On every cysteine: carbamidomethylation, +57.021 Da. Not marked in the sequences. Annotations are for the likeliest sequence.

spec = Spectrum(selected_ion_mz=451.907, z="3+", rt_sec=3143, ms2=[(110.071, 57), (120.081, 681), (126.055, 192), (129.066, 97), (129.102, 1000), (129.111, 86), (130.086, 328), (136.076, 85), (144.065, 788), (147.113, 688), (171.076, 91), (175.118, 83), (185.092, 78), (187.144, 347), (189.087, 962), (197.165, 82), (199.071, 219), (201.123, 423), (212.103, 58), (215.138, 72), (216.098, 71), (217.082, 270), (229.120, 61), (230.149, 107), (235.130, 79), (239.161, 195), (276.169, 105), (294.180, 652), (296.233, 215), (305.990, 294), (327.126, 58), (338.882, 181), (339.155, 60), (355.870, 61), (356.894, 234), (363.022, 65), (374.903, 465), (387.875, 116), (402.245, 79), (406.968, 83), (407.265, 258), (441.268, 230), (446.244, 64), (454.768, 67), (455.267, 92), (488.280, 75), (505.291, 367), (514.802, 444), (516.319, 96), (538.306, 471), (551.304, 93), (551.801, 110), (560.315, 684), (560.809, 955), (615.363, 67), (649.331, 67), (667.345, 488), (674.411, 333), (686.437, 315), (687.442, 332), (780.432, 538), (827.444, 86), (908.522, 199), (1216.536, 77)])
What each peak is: [(120.081, "immonium F"), (129.102, "y1-H2O+"), (130.086, "y1-NH3+"), (147.113, "y1+"), (189.087, "a2+"), (199.071, "b2-H2O+"), (217.082, "b2+"), (230.149, "internal TK"), (276.169, "y2-H2O+"), (294.180, "y2+"), (327.126, "b3-H2O+"), (407.265, "y3+"), (454.768, "y7++"), (505.291, "y8++"), (538.306, "y4+"), (560.315, "y9-H2O++"), (560.809, "y9-NH3++"), (649.331, "y5-H2O+"), (667.345, "y5+"), (780.432, "y6+"), (908.522, "y7+")]
Top candidate: DTQTKLEMLFK
Confidence: high, 99%
Calculated monoisotopic mass: 1352.7010 Da
Share of listed intensity explained: 56%
Cleavages seen: 9 of 10
Protein match: Vacuolar protein sorting-associated protein 11 homolog (VPS11, Q9H270)
Residues: 356-366
Order taken from the database: D1-T2

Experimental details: Sample species: Homo sapiens. Proteolytic enzyme: trypsin. Fragmentation used: HCD.